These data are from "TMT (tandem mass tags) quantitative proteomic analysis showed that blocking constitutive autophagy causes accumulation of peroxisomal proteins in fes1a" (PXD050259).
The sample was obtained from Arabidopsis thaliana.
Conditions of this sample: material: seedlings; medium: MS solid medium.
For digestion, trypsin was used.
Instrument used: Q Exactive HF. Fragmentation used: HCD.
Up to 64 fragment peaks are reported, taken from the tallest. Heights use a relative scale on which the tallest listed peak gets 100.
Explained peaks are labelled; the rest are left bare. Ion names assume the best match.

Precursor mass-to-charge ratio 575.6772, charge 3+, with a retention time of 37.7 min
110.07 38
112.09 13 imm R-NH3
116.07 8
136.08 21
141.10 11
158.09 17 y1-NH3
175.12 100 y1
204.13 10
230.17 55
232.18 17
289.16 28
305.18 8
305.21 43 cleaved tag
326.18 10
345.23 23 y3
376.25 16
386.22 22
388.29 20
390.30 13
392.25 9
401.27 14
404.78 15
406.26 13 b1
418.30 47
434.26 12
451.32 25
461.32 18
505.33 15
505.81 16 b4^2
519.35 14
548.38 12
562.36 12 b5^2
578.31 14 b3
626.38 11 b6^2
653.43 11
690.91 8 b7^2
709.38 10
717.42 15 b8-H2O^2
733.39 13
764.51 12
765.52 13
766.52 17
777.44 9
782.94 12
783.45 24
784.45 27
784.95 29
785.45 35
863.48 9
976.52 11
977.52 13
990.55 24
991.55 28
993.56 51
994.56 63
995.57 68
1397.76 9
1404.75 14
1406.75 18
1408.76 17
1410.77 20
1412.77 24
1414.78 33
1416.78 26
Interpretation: [TMTpro]-TGDK[TMTpro]LQEAVR (almost certain)
Formula: C62[13C]14H131N17[15N]4O23; Matched intensity: 21%; Cleavages seen: 7 of 9; Measured neutral mass: 1724.010 Da